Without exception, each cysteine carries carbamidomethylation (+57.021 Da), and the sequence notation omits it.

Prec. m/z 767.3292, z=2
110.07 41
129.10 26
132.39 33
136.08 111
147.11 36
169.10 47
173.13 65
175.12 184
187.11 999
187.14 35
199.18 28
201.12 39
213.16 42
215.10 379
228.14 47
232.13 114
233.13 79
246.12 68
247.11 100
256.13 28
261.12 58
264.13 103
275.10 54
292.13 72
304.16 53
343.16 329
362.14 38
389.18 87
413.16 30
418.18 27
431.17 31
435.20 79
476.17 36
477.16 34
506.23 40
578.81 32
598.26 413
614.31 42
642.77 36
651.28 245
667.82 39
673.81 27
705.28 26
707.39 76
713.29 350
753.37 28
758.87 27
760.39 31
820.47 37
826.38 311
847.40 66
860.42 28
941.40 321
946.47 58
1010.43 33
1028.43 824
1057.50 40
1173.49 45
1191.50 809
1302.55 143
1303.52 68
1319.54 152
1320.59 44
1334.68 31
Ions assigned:
y1: 175.12
y2: 304.16
y3: 435.20
y4: 598.26
y5: 713.29
y6: 826.38
y7: 941.40
y8: 1028.43
y9: 1191.50
b2: 215.10
b3: 343.16
b4: 506.23
y3-NH3: 418.18
y8-H2O: 1010.43
y9-H2O: 1173.49
y10-H2O++: 651.28
a2: 187.11
internal VQ: 228.14
internal QY-CO: 264.13
internal QY: 292.13
internal SDID: 431.17
imm Y: 136.08
Call: DVQYSDIDYMER 0.99
Modifications: none
Theoretical neutral mass: 1532.6453 Da
Precursor mass error: -1.0 ppm
Intensity explained: 73%
Cleavages seen: 10 of 11
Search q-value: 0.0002
Source protein: Maltase-glucoamylase (MGAM, O43451)
Organism: Homo sapiens
Residues the ladder does not order: D1-V2

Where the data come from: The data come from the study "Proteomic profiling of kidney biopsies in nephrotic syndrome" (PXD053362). The sample is from Homo sapiens. Kidney biopsies from children and adults with idiopathic nephrotic syndrome, classified as minimal change disease or focal segmental glomerulosclerosis across three age groups, were laser-microdissected into glomeruli and tubulointerstitium and analysed by label-free proteomics. The aim was to find proteomic patterns related to histological pattern and age. Recorded for this sample: material: laser-microdissected kidney biopsy tissue (FFPE); clinical group: idiopathic nephrotic syndrome. Proteolysis was carried out with trypsin. Tandem mass spectra were obtained on Orbitrap Exploris 480 by means of HCD fragmentation.